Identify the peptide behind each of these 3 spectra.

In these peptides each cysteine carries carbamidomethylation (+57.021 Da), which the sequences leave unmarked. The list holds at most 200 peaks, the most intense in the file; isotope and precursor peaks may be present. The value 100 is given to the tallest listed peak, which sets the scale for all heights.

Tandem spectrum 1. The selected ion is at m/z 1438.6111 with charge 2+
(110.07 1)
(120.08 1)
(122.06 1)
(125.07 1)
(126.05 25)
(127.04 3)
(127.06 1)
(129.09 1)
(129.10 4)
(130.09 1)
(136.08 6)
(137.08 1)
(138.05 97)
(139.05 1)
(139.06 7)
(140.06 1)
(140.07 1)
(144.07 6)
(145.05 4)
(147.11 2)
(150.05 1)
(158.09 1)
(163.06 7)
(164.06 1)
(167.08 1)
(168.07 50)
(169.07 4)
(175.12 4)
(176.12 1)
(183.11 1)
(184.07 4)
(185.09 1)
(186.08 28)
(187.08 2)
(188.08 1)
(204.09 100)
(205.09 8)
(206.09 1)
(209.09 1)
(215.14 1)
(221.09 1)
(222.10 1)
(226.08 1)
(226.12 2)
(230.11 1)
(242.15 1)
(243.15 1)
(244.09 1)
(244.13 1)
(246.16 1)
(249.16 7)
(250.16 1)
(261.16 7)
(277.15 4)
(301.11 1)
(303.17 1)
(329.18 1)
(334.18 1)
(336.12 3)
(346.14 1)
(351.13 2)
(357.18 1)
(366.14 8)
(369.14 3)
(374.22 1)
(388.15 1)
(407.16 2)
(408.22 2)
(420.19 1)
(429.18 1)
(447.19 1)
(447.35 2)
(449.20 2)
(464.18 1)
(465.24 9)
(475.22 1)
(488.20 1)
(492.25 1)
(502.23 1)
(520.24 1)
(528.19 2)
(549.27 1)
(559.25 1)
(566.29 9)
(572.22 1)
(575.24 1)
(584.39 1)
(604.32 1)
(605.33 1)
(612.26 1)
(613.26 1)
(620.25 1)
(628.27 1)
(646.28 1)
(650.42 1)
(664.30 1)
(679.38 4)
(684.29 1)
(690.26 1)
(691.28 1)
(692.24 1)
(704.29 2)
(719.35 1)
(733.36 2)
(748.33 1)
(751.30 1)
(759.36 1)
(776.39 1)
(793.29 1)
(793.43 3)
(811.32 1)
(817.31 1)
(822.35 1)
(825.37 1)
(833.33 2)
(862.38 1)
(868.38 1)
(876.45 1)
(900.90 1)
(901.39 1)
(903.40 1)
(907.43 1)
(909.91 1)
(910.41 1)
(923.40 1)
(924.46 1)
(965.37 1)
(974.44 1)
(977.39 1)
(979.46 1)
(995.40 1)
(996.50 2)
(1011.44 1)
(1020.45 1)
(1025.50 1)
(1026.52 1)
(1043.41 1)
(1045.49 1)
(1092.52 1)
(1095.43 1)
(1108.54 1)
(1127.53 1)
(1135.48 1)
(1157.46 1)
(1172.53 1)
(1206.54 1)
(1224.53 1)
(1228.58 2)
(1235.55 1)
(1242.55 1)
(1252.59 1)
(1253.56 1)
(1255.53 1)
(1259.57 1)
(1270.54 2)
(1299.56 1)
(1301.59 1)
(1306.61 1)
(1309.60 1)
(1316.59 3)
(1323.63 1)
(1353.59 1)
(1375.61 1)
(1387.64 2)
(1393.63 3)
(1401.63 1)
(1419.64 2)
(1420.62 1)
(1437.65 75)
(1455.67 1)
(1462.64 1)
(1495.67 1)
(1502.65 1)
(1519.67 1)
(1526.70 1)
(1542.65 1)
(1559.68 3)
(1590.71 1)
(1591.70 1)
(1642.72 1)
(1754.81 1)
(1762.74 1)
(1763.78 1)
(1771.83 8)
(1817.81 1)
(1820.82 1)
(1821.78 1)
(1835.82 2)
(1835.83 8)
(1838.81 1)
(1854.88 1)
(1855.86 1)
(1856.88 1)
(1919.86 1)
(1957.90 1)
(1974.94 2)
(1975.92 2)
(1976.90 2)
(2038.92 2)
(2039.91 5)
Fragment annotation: 147.11 [y1], 261.16 [y2], 408.22 [y3], 465.24 [y4], 566.29 [y5], 679.38 [y6], 1316.59 [y12], 1387.64 [y13], 1559.68 [y15], 277.15 [b2], 334.18 [b3], 449.20 [b4], 1157.46 [b11], 1270.54 [b12], 129.10 [y1-18], 130.09 [y1-17], 243.15 [y2-18], 244.13 [y2-17], 1323.63 [y13-64], 1206.54 [b12-64], 249.16 [a2], 1242.55 [a12], 138.05 [HexNAc fragment], 144.07 [HexNAc fragment], 168.07 [HexNAc-2H2O], 186.08 [HexNAc-H2O], 204.09 [HexNAc], 366.14 [HexHexNAc], 528.19 [Hex2HexNAc], 1835.83 [Y0], 2038.92 [Y1], 215.14 [internal LT], 221.09 [internal YG], 244.09 [internal GDA], 301.11 [internal GDAG], 329.18 [internal NLT], 336.12 [internal YGD], 407.16 [internal YGDA], 420.19 [internal TGFN], 136.08 [imm. Y], 137.08 [imm. Y M+1], 139.06 [HexNAc fragment M+1], 169.07 [HexNAc-2H2O M+1], 187.08 [HexNAc-H2O M+1], 205.09 [HexNAc M+1], 206.09 [HexNAc M+2], 250.16 [a2 M+1]
Ranking:
#1 LYGDAGSM[+15.9949]TMNLTGFNK carrying about 1038 Da of N-glycan of unsettled composition, taking the precursor as the M+2 isotope peak: 90%
Neutral mass: 2875.208 Da

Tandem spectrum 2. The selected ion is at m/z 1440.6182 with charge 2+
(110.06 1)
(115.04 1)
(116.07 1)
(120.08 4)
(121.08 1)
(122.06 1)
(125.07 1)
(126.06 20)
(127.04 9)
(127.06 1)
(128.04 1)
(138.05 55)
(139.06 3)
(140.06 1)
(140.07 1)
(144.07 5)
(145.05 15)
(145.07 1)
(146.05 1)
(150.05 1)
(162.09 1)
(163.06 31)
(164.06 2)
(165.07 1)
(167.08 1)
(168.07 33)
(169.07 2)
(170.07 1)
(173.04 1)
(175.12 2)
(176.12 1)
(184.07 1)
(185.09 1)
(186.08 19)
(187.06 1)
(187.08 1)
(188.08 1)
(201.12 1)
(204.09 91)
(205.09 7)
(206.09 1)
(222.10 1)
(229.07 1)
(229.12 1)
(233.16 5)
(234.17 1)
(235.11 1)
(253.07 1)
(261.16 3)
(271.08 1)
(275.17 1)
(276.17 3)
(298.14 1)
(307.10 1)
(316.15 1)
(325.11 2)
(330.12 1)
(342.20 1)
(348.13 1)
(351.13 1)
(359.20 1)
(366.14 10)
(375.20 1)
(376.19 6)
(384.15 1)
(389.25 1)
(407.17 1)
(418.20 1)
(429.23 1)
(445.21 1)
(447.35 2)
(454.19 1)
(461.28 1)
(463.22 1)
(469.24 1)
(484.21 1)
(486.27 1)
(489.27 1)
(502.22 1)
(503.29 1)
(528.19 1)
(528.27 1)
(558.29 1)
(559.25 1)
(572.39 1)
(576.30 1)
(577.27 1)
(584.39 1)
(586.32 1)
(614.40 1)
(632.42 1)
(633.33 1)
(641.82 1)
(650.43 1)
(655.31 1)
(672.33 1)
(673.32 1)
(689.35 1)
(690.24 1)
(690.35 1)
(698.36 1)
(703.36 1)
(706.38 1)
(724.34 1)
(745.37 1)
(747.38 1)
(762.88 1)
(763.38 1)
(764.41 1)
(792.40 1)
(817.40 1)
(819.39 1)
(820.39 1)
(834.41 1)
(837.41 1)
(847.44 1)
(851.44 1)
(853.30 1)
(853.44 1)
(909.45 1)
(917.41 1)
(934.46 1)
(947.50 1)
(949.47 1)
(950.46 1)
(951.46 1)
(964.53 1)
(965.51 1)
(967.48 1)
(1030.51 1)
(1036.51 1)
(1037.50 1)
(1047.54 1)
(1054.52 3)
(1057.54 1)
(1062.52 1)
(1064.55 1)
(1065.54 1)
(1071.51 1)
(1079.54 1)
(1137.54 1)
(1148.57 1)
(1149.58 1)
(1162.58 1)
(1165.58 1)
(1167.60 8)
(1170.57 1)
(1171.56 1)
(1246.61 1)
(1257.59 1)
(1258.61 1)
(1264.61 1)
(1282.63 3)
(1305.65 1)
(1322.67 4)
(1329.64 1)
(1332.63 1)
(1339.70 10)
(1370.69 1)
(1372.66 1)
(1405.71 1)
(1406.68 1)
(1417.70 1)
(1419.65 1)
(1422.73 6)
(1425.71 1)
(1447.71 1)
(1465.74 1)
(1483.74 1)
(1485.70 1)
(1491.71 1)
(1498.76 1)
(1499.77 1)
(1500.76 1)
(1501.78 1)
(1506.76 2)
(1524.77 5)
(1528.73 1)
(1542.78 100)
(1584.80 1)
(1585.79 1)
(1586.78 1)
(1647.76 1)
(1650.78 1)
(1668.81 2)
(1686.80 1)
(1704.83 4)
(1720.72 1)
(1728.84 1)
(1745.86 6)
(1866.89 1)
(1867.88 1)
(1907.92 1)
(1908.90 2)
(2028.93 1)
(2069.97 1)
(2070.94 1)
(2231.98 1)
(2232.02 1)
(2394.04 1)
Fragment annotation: 175.12 [y1], 276.17 [y2], 389.25 [y3], 261.16 [b2], 376.19 [b3], 233.16 [a2], 138.05 [HexNAc fragment], 144.07 [HexNAc fragment], 168.07 [HexNAc-2H2O], 186.08 [HexNAc-H2O], 204.09 [HexNAc], 366.14 [HexHexNAc], 528.19 [Hex2HexNAc], 1339.70 [Y0], 1542.78 [Y1], 1745.86 [Y2], 1907.92 [Y3], 201.12 [internal LS], 229.12 [internal LD], 298.14 [internal DLS-18], 316.15 [internal DLS], 342.20 [internal LDL], 375.20 [internal FNI], 429.23 [internal LDLS], 120.08 [imm. F], 121.08 [imm. F M+1], 139.06 [HexNAc fragment M+1], 140.06 [HexNAc fragment M+2], 145.07 [HexNAc fragment M+1], 169.07 [HexNAc-2H2O M+1], 176.12 [y1 M+1], 187.08 [HexNAc-H2O M+1], 205.09 [HexNAc M+1], 206.09 [HexNAc M+2], 234.17 [a2 M+1]
Ranking:
#1 FLDLSNFN[+1540.5285]ITR: 90%
Molecular formula: C119H190N18O63; Monoisotopic mass: 2879.2217 Da; Neutral mass: 2879.222 Da; Stretches of unproven order: F1-L2, L4-N8

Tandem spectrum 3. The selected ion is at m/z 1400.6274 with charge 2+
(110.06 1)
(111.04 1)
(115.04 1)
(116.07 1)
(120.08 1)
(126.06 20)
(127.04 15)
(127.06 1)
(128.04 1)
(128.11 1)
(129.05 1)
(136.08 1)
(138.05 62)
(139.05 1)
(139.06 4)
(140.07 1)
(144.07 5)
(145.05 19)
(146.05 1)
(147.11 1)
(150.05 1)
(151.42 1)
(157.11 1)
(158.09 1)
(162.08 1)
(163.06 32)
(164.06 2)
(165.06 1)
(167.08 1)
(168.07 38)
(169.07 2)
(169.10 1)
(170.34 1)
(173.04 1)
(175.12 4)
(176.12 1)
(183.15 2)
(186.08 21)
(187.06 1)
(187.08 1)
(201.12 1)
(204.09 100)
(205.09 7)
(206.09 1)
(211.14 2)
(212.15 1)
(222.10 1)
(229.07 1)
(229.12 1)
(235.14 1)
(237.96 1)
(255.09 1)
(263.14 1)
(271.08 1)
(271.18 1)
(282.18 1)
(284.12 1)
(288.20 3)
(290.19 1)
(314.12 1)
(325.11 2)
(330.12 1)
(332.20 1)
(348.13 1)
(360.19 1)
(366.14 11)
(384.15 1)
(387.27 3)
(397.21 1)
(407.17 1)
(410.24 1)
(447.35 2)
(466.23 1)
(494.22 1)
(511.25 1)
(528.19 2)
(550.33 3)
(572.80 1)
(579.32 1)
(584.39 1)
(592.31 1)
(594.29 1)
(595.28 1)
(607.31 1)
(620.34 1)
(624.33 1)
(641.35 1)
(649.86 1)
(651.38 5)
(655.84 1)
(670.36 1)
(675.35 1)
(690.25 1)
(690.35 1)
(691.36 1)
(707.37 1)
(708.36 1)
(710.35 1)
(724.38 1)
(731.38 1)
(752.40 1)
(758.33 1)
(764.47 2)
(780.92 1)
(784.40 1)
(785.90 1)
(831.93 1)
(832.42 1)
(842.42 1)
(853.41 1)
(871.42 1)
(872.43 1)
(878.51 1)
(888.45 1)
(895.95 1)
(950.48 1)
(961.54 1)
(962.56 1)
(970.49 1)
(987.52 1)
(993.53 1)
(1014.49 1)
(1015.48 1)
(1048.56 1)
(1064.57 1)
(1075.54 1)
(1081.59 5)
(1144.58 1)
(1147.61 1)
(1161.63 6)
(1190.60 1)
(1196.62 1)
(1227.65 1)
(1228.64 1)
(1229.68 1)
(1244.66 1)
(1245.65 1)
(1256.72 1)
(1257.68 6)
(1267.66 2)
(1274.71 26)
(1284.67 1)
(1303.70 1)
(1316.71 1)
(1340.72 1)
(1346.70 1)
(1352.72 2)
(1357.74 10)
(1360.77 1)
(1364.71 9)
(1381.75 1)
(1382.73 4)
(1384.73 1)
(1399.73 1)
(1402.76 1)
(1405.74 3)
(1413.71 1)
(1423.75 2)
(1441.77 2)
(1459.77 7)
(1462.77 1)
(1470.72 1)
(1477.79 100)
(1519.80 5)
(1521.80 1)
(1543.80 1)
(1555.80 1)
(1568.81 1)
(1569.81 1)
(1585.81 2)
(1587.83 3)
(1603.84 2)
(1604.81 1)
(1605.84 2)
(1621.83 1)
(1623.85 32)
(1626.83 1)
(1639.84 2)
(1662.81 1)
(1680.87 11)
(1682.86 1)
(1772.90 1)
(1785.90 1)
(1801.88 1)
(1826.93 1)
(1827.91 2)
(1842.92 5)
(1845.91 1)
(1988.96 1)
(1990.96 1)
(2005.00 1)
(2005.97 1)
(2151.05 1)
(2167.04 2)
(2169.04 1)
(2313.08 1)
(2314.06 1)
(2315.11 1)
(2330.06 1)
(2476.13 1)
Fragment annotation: 175.12 [y1], 288.20 [y2], 387.27 [y3], 550.33 [y4], 651.38 [y5], 764.47 [y6], 878.51 [y7], 1064.57 [y9], 1161.63 [y10], 211.14 [b2], 157.11 [y1-18], 183.15 [a2], 138.05 [HexNAc fragment], 144.07 [HexNAc fragment], 168.07 [HexNAc-2H2O], 186.08 [HexNAc-H2O], 204.09 [HexNAc], 366.14 [HexHexNAc], 528.19 [Hex2HexNAc], 1274.71 [Y0], 1477.79 [Y1], 1623.85 [Y1+Fuc], 1680.87 [Y2], 1826.93 [Y2+Fuc], 1842.92 [Y3], 2167.04 [Y5], 169.10 [internal PA], 235.14 [internal YV-28], 263.14 [internal YV], 284.12 [internal PAD], 511.25 [internal PADNL], 139.06 [HexNAc fragment M+1], 169.07 [HexNAc-2H2O M+1], 176.12 [y1 M+1], 187.08 [HexNAc-H2O M+1], 205.09 [HexNAc M+1], 206.09 [HexNAc M+2], 212.15 [b2 M+1]
Ranking:
#1 LPADN[+1524.5336]LTYVLR picked at isotope +1: 90%
Molecular formula: C116H191N17O61; Monoisotopic mass: 2798.2366 Da; Neutral mass: 2799.240 Da (M+1 peak); Stretches of unproven order: A3-D4

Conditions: Organisms in this study: Spodoptera frugiperda and Trichoplusia ni. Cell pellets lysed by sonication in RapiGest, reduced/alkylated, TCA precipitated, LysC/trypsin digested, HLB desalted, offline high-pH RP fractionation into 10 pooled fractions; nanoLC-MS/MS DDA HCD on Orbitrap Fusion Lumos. The digest was prepared with trypsin. Multiply charged fragments may be listed at their singly charged m/z, since the data were charge-deconvoluted.